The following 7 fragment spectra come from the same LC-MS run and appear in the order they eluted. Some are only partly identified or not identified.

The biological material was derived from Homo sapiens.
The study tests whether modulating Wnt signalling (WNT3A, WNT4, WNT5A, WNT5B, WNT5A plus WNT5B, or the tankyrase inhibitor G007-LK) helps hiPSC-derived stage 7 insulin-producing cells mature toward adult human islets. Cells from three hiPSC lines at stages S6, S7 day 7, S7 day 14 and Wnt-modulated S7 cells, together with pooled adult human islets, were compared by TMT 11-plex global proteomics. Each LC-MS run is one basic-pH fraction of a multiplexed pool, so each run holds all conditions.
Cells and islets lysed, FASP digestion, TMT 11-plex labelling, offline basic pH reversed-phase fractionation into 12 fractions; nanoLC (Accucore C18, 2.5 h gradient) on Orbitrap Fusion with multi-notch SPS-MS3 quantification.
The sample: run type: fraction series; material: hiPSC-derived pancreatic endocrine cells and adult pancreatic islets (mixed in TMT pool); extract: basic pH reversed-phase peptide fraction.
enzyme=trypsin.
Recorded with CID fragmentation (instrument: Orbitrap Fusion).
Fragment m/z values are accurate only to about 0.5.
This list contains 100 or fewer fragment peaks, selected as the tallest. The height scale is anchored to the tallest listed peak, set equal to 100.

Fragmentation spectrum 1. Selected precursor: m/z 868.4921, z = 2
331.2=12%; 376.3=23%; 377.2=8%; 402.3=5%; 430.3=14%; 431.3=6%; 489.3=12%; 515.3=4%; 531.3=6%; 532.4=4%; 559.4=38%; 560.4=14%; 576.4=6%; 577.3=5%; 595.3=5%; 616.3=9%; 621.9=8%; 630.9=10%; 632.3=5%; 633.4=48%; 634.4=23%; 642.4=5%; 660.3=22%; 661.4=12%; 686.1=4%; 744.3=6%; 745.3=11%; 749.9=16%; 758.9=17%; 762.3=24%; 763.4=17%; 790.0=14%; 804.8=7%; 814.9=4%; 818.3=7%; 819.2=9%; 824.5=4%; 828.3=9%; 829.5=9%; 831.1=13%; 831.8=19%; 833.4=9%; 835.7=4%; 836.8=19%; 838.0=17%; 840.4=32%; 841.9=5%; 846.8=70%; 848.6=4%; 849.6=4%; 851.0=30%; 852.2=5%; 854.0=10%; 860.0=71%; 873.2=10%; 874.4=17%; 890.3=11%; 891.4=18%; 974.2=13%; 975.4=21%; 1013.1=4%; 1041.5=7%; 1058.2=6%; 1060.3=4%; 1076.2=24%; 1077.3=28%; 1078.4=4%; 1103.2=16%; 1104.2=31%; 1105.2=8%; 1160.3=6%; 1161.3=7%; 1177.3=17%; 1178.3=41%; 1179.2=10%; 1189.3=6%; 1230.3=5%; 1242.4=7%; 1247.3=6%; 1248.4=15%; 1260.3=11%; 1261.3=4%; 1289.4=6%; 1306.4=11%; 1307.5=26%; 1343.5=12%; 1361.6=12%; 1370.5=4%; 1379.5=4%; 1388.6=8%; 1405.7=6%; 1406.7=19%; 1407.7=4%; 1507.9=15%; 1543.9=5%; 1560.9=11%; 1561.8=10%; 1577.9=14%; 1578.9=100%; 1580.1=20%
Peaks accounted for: 376.3 y1 +K[TMT6plex], 489.3 y2 +L, 576.4 y3 +S, 633.4 y4 +G, 762.3 y5 +E, 890.3 y6 +Q, 1306.4 y9 +ETW, 1405.7 y10 +V, 331.2 b1 +[TMT6plex]-T, 430.3 b2 +V, 559.4 b3 +E, 660.3 b4 +T, 616.3 y4-NH3, 744.3 y5-H2O, 642.4 b4-H2O, 828.3 b5-H2O, 1343.5 b10-NH3, 402.3 a2, 531.3 a3, 632.3 a4, 377.2 y1 iso1, 560.4 b3 iso1, 634.4 y4 iso1, 661.4 b4 iso1
Proposed peptide: [TMT6plex]-TVETWQEGSLK[TMT6plex], strong
Mass error: +8.0 ppm
Cleavages seen: 10 of 10

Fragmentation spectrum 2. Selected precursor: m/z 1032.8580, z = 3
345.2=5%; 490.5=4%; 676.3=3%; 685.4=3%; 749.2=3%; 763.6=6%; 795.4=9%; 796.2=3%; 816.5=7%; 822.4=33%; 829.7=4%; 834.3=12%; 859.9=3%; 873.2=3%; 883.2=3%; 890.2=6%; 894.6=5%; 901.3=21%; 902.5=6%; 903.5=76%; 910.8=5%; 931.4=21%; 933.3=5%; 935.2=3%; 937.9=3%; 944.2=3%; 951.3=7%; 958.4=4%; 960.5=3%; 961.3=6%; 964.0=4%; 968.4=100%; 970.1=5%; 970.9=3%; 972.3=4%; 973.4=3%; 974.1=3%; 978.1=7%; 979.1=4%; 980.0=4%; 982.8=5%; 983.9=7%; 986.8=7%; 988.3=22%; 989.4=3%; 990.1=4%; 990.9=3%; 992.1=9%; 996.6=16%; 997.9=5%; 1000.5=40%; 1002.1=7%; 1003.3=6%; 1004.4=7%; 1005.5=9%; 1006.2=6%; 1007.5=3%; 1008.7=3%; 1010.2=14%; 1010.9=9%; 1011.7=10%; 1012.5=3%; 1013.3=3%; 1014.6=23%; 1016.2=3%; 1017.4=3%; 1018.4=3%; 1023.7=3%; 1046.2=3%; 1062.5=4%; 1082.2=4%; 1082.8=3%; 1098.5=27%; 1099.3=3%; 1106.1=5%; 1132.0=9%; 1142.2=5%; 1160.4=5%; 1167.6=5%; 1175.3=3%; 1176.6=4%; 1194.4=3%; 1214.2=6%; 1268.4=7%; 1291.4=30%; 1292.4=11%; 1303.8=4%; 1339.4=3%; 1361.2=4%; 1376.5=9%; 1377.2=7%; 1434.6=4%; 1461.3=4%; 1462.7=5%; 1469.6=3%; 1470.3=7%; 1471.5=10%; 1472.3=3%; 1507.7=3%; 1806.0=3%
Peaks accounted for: 676.3 y4, 834.3 y6 +AS, 933.3 y7 +V, 795.4 y11++, 859.9 y12++ +E, 1806.0 y13 +S, 903.5 y13++, 1098.5 y17++, 1376.5 y23++, 345.2 b1 +[TMT6plex]-D, 685.4 b5, 901.3 b7 +TD, 972.3 b8 +A, 1176.6 b10 +FG, 1291.4 b11 +N[Deamidated], 1507.7 b13 +SE, 1132.0 b18++, 1167.6 b19++ +A, 1361.2 b23++, 973.4 b8 iso1, 1292.4 b11 iso1
Proposed peptide: [TMT6plex]-DGPGETDAFGN[Deamidated]SEGK[TMT6plex]ELVASGENK[TMT6plex], strong
Mass error: +0.6 ppm
Cleavages seen: 13 of 23

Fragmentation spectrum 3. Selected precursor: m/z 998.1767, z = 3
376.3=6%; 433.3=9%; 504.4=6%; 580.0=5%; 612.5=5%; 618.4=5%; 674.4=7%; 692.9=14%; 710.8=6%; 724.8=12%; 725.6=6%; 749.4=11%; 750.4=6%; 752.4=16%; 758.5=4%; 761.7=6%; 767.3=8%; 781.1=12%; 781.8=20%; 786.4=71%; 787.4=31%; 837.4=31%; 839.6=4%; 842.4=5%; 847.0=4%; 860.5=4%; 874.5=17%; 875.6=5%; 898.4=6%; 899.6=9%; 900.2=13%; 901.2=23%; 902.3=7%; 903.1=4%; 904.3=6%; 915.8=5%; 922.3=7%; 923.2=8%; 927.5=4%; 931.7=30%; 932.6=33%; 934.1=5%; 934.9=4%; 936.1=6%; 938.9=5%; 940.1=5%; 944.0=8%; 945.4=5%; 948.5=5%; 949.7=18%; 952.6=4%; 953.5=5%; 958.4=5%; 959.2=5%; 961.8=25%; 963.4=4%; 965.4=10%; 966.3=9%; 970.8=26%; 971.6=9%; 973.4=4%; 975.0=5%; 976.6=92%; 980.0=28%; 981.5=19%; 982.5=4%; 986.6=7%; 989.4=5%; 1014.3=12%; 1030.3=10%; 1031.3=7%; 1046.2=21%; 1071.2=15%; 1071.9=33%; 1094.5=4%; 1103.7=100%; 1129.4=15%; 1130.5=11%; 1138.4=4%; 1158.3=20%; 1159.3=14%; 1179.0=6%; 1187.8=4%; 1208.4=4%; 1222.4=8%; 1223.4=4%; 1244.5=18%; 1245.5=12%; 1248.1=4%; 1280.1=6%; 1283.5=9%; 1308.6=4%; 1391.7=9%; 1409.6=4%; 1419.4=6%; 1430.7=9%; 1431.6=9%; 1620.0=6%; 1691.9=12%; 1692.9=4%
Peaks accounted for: 376.3 y1 +K[TMT6plex], 433.3 y2 +G, 618.4 y4 +NA, 786.4 y6 +PA, 901.2 y7 +D, 1030.3 y8 +E, 1129.4 y9 +V, 837.4 y13++, 674.4 b2 +[TMT6plex]-SK[TMT6plex], 1222.4 b7, 724.8 b9++ +PE, 781.8 b10++ +I, 874.5 b11++ +W, 931.7 b12++ +D, 981.5 b13++ +V, 1046.2 b14++ +E, 1103.7 b15++ +D, 1280.1 b19++, 1308.6 b20++ +G, 1431.6 b9-NH3, 923.2 b12-H2O++ or b12-NH3++, 1244.5 y10 or b18++, 1430.7 y11 or b9-H2O, 902.3 y7 iso1, 1031.3 y8 iso1, 1130.5 y9 iso1, 1223.4 b7 iso1
Proposed peptide: [TMT6plex]-SK[TMT6plex]P[Oxidation]GC[Carbamidomethyl]SMPEIWDVEDPANAGK[TMT6plex] selected as M+1, moderate / [TMT6plex]-SK[TMT6plex]PGC[Carbamidomethyl]SM[Oxidation]PEIWDVEDPANAGK[TMT6plex] selected as M+1, very weak

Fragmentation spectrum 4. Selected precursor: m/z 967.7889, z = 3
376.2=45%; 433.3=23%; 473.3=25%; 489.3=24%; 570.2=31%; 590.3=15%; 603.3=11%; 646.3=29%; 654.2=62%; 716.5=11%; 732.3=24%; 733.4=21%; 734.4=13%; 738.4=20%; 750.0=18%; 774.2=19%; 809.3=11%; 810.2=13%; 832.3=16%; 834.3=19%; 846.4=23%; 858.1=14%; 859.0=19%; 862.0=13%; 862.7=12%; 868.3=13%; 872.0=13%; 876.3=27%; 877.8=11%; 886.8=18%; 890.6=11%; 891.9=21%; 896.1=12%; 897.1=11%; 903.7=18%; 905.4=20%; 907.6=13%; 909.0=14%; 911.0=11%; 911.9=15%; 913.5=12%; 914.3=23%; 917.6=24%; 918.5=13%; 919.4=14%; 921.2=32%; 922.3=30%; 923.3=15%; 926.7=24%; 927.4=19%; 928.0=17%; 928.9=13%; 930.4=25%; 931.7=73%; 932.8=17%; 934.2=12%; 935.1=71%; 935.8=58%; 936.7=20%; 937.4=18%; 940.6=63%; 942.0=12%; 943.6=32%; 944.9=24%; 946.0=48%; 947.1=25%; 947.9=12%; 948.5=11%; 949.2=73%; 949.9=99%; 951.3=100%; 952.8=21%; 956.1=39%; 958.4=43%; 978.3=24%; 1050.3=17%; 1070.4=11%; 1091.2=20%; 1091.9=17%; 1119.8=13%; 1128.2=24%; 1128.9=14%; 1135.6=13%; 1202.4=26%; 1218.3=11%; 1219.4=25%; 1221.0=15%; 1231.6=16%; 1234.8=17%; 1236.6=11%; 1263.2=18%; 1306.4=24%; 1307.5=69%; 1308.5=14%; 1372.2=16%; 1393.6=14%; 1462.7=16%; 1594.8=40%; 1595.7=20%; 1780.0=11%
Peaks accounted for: 376.2 y1 +K[TMT6plex], 433.3 y2 +G, 570.2 y3 +H, 1050.3 y7, 1307.5 y9 +PC[Carbamidomethyl], 862.7 y14++, 1128.9 y20++, 646.3 b3 +[TMT6plex]-N[Deamidated]WD, 774.2 b5 +AG, 921.2 b6 +F, 978.3 b7 +G, 1306.4 b11, 1393.6 b12 +S, 1594.8 b14 +SN, 846.4 b15++ +P, 926.7 b16++ +C[Carbamidomethyl], 917.6 b16-H2O++, 654.2 b11++ or y9++, 834.3 y5 or y13++, 1308.5 y9 iso1
Proposed peptide: [TMT6plex]-N[Deamidated]WDAGFGLSGASSNPC[Carbamidomethyl]SETYHGK[TMT6plex], strong
Mass error: +0.3 ppm
Cleavages seen: 13 of 22

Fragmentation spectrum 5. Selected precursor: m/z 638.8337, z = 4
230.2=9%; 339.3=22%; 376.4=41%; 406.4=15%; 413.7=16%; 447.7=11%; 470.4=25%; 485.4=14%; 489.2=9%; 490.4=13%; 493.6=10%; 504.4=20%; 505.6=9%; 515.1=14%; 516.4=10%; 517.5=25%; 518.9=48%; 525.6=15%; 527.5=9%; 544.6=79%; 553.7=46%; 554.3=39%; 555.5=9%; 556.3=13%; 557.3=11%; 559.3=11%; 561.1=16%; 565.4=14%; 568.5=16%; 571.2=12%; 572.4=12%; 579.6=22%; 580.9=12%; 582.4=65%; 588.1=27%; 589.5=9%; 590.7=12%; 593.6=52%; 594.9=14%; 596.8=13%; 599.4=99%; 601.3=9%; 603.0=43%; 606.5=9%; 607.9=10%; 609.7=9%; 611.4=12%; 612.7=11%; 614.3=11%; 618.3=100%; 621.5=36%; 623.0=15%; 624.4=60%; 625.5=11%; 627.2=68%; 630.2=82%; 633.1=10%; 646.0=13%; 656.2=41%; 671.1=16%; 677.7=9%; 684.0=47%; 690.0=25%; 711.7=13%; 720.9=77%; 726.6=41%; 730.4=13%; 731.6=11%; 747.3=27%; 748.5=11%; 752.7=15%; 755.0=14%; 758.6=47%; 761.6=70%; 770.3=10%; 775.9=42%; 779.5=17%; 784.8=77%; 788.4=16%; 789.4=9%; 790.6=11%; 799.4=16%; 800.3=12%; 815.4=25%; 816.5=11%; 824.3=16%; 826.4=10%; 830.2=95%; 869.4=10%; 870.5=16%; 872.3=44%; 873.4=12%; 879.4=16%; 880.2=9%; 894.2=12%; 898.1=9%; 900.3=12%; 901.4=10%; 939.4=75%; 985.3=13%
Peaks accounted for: 376.4 y1 +K[TMT6plex], 504.4 y2 +Q, 618.3 y3 +N, 747.3 y4 +E, 784.8 y11++, 869.4 y13++ +GL, 898.1 y14++ +G, 485.4 b3 +[TMT6plex]-LAA, 572.4 b4 +S, 758.6 b6 +GE, 815.4 b7 +G, 872.3 b8 +G, 633.1 b11++ +LQE[Cation:Na], 761.6 b14++ +LSG, 830.2 b15++ +H, 611.4 b5-H2O, 748.5 y4 iso1, 816.5 b7 iso1, 873.4 b8 iso1
Proposed peptide: [TMT6plex]-LAASGEGGLQELSGHFENQK[TMT6plex] with a sodium ion in place of a proton (+21.982 Da) (unlocalised), strong

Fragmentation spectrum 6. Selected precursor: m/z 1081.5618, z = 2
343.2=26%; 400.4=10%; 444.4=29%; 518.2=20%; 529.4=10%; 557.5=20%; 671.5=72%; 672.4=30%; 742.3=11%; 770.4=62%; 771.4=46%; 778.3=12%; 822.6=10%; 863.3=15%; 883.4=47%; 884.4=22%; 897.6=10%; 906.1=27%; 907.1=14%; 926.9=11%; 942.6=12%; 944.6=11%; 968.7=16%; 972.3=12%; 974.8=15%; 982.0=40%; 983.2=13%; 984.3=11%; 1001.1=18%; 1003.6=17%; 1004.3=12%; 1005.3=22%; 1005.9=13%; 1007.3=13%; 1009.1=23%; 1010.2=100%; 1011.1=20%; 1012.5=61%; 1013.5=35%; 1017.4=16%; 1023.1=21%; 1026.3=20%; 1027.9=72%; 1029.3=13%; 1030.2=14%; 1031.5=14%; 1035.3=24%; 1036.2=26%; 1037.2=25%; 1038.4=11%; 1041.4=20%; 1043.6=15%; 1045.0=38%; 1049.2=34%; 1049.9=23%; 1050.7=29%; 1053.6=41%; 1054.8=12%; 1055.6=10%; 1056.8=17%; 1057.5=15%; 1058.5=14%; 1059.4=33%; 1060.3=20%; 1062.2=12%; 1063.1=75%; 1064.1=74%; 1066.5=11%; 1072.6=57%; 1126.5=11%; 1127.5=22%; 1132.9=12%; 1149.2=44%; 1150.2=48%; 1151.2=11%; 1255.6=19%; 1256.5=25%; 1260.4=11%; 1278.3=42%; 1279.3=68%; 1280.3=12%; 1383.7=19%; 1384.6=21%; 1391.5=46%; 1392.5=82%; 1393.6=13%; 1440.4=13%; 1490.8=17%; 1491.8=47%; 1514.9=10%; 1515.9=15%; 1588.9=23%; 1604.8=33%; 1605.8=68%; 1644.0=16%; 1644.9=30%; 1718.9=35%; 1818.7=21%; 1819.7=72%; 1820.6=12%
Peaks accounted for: 518.2 y4, 778.3 y6 +ME, 906.1 y7 +Q, 1035.3 y8 +E, 1149.2 y9 +N, 1278.3 y10 +E, 1391.5 y11 +I, 1490.8 y12 +V, 1604.8 y13 +N, 1818.7 y15 +TL, 343.2 b1 +[TMT6plex]-L, 444.4 b2 +T, 557.5 b3 +L, 671.5 b4 +N, 770.4 b5 +V, 883.4 b6 +I, 1012.5 b7 +E, 1126.5 b8 +N, 1255.6 b9 +E, 1383.7 b10 +Q, 1514.9 b11 +M, 1017.4 y8-H2O, 1260.4 y10-H2O, 529.4 a3, 742.3 a5, 672.4 b4 iso1, 884.4 b6 iso1, 907.1 y7 iso1, 1013.5 b7 iso1
Proposed peptide: [TMT6plex]-LTLNVIENEQMENTQR selected as M+1, very strong
Cleavages seen: 12 of 15

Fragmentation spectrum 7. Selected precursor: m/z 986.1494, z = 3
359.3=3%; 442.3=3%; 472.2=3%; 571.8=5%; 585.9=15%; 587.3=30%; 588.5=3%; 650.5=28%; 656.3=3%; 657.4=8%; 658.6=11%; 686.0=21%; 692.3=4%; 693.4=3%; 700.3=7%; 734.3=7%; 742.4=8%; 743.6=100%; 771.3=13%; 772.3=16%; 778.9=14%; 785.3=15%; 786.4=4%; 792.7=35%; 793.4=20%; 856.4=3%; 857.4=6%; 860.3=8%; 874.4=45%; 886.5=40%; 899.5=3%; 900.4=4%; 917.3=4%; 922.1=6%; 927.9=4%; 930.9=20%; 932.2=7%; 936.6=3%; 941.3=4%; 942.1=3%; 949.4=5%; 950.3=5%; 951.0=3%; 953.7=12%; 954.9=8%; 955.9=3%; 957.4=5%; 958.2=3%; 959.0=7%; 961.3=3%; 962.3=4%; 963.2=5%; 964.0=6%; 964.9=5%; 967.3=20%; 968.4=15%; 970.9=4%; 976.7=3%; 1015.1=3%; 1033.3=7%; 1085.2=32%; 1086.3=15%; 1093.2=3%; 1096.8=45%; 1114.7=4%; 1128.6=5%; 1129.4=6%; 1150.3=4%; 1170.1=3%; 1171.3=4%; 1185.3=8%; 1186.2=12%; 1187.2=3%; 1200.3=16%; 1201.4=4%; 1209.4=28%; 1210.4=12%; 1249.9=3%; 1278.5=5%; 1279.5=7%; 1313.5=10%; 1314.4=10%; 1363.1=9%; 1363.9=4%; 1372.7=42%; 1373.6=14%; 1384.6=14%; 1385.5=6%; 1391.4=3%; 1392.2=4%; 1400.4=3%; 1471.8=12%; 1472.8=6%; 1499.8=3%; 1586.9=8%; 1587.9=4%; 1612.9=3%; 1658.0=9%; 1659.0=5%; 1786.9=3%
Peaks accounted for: 587.3 y5, 700.3 y6 +I, 967.3 y9 +N[Ammonia-loss]GI, 1096.8 y10 +E, 1209.4 y11 +I, 1372.7 y12 +Y, 1471.8 y13 +V, 1586.9 y14 +D, 1658.0 y15 +A, 1786.9 y16 +E, 1093.2 y19++ +C[Carbamidomethyl]TH, 657.4 b4, 772.3 b5 +D, 585.9 b8++ +C[Carbamidomethyl]TH, 650.5 b9++ +E, 686.0 b10++ +A, 743.6 b11++ +D, 792.7 b12++ +V, 874.4 b13++ +Y, 930.9 b14++ +I, 1313.5 b21++, 1363.1 b22++ +V, 953.7 y17-H2O++, 785.3 y14-NH3++ or y14-H2O++, 968.4 y9 iso1, 1210.4 y11 iso1, 1373.6 y12 iso1, 1472.8 y13 iso1, 1587.9 y14 iso1, 1659.0 y15 iso1
Proposed peptide: [TMT6plex]-VVNDDC[Carbamidomethyl]THEADVYIEN[Ammonia-loss]GIIQQVGR, moderate